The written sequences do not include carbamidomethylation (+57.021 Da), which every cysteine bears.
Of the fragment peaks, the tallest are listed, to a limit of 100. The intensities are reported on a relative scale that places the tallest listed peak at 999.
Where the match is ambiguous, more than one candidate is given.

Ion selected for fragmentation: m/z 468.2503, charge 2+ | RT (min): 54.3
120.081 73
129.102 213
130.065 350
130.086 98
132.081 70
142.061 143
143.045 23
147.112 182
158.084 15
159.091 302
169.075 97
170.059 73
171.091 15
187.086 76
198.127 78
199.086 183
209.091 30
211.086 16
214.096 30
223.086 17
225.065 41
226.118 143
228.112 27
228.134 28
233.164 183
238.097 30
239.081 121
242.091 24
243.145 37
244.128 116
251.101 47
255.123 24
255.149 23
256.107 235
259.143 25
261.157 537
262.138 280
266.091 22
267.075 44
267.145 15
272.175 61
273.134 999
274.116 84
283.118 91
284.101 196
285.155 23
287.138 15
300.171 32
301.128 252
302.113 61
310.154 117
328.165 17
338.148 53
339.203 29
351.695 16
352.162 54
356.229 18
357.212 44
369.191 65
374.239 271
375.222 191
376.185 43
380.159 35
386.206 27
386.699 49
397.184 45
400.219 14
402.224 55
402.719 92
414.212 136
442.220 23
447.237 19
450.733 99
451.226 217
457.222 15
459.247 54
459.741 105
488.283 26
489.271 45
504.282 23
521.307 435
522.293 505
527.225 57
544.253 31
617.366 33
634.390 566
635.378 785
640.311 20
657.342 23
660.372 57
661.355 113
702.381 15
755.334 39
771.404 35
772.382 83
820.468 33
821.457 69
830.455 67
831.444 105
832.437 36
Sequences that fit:
#1 NWLFLN(deam)K (75%)
#2 NWLFLNK via the M+1 peak (20%)
#3 N(deam)WLFLNK (5%)
Precursor neutral mass: 934.486 Da
Annotation (first sequence):
- 147.11: y(1)
- 262.14: y(2)
- 375.22: y(3)
- 522.29: y(4)
- 635.38: y(5)
- 821.46: y(6)
- 301.13: b(2)
- 414.21: b(3)
- 129.10: y(1)-H2O
- 130.09: y(1)-NH3
- 244.13: y(2)-H2O
- 357.21: y(3)-H2O
- 504.28: y(4)-H2O
- 402.72: y(6)-NH3++
- 283.12: b(2)-H2O
- 284.10: b(2)-NH3
- 397.18: b(3)-NH3
- 544.25: b(4)-NH3
- 657.34: b(5)-NH3
- 273.13: a(2)
- 459.25: parent-H2O++
- 459.74: parent-NH3++
- 233.16: internal LF-CO
- 261.16: internal LF
- 272.18: internal WL-CO
- 300.17: internal WL
- 376.19: internal FLN(deam)
- 447.24: internal WLF
- 489.27: internal LFLN(deam)
- 120.08: immonium F
- 159.09: immonium W

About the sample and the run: Taxonomy: Homo sapiens. The peptides result from digestion with trypsin. Fragment ions were generated by HCD.